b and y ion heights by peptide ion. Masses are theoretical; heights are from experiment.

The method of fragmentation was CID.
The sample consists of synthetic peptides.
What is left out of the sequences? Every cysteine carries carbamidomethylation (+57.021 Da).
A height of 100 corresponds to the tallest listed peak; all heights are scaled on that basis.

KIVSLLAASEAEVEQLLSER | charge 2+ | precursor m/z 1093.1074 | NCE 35
391.194 7 y3
428.287 3 b4
504.278 3 y4
541.371 3 b5
542.324 3 b11^2
617.362 4 y5
651.830 1 y11^2
654.455 10 b6
656.380 4 b13^2
725.492 37 b7
730.865 4 y13^2
745.420 18 y6
766.384 1 y14^2
796.529 15 b8
841.472 7 b16^2
874.463 25 y7
883.561 100 b9
898.014 3 b17^2
922.984 41 y17^2
941.530 5 b18^2
972.518 1 y18^2
973.531 12 y8
1012.604 26 b10
1029.060 7 y19^2
1083.641 49 b11
1102.574 19 y9
1173.611 26 y10
1212.683 21 b12
1302.654 51 y11
1311.752 12 b13
1389.686 44 y12
1440.794 11 b14
1460.723 48 y13
1531.760 27 y14
1568.853 8 b15
1644.844 12 y15
1681.937 10 b16
1757.928 1 y16
1795.021 16 b17
1844.960 8 y17
1882.053 3 b18
1944.028 3 y18

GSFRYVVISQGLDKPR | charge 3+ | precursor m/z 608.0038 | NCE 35
175.119 2 y1
200.637 10 y3^2
272.172 21 y2
292.129 1 b3
314.692 3 y5^2
343.203 13 y6^2
355.685 5 b6^2
400.267 60 y3
405.219 10 b7^2
407.233 5 y7^2
448.230 13 b4
450.749 40 y8^2
461.761 6 b8^2
505.277 10 b9^2
507.291 16 y9^2
515.294 45 y4
556.825 8 y10^2
569.306 8 b10^2
597.817 17 b11^2
628.378 20 y5
654.359 2 b12^2
685.399 100 y6
687.891 9 y12^2
710.362 36 b6
711.872 16 b13^2
765.941 2 y13^2
775.920 4 b14^2
809.430 91 b7
813.458 22 y7
824.446 4 b15^2
839.475 1 y14^2
882.991 8 y15^2
900.490 49 y8
922.515 60 b8
1009.547 15 b9
1013.574 10 y9
1112.642 1 y10
1137.605 8 b10
1194.627 7 b11
1307.711 1 b12
1422.738 9 b13

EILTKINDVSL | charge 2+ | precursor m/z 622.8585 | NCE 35
219.134 32 y2
243.134 7 b2
318.202 3 y3
356.218 3 b3
433.229 4 y4
445.253 14 y8^2
457.266 7 b4
464.261 2 b8^2
501.795 12 y9^2
513.795 12 b9^2
547.272 16 y5
557.311 100 b10^2
558.337 28 y10^2
585.361 9 b5
660.356 7 y6
698.445 5 b6
788.451 8 y7
812.488 7 b7
889.499 13 y8
927.515 6 b8
1002.583 14 y9
1026.583 33 b9
1113.615 6 b10
1115.667 2 y10

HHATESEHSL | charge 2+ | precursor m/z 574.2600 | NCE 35
219.134 8 y2
275.125 35 b2
288.630 2 b5^2
332.146 1 b6^2
346.162 4 b3
356.193 9 y3
396.667 6 b7^2
401.682 3 y7^2
437.201 4 y8^2
447.210 9 b4
465.197 63 b8^2
485.235 7 y4
505.731 85 y9^2
508.713 100 b9^2
663.284 4 b6
701.310 4 y6
792.327 17 b7
802.358 10 y7
873.395 53 y8
929.386 9 b8
1010.454 6 y9

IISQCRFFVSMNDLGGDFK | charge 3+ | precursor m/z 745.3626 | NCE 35
227.175 2 b2
294.181 5 y2
453.237 2 b7^2
466.230 2 y4
498.726 2 y9^2
523.251 11 y5
526.771 6 b8^2
542.242 4 y10^2
576.305 13 b9^2
591.777 4 y11^2
619.821 8 b10^2
636.335 9 y6
665.311 2 y12^2
685.341 5 b11^2
751.362 3 y7
799.876 8 b13^2
816.896 2 y14^2
856.418 6 b14^2
865.405 22 y8
884.929 3 b15^2
896.911 7 y15^2
905.466 3 b7
913.440 1 b16^2
960.940 5 y16^2
970.953 7 b17^2
996.445 16 y9
1004.456 100 y17^2
1044.488 4 b18^2
1052.535 6 b8
1060.998 3 y18^2
1083.478 24 y10
1151.603 8 b9
1182.546 5 y11
1238.635 1 b10

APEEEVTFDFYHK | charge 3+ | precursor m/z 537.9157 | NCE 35
284.172 2 y2
298.140 9 b3
427.182 2 b4
428.703 19 y6^2
447.235 12 y3
479.227 28 y7^2
556.225 12 b5
593.282 17 y9^2
594.303 34 y4
655.293 22 b6
657.804 26 y10^2
709.330 55 y5
722.325 100 y11^2
733.317 7 b12^2
756.341 16 b7
770.851 48 y12^2
856.399 38 y6
903.409 2 b8
957.446 19 y7
1018.436 9 b9
1056.515 3 y8

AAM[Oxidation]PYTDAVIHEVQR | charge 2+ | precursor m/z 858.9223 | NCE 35
290.117 3 b3
303.178 4 y2
402.246 6 y3
531.289 16 y4
550.233 4 b5
584.309 1 y10^2
651.281 4 b6
658.303 3 b12^2
665.841 3 y11^2
668.347 42 y5
707.837 6 b13^2
714.367 100 y12^2
766.308 6 b7
771.867 3 b14^2
781.432 34 y6
787.885 23 y13^2
823.404 10 y14^2
837.345 11 b8
880.500 14 y7
936.413 11 b9
951.537 27 y8
1049.497 8 b10
1066.564 18 y9
1167.612 18 y10
1186.556 5 b11
1315.599 6 b12
1330.675 4 y11
1414.667 4 b13
1427.728 39 y12
1542.726 8 b14

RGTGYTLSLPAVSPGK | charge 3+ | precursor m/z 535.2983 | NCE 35
301.187 5 y3
328.192 34 y7^2
375.201 3 b7^2
384.734 5 y8^2
388.219 7 y4
418.717 7 b8^2
428.250 2 y9^2
475.259 26 b9^2
484.792 3 y10^2
487.287 5 y5
523.785 10 b10^2
558.325 3 y6
559.304 4 b11^2
608.838 9 b12^2
636.310 4 b6
652.354 9 b13^2
655.377 100 y7
695.882 1 y14^2
729.391 2 b15^2
749.394 3 b7
768.461 3 y8
836.426 7 b8
855.493 5 y9
949.510 12 b9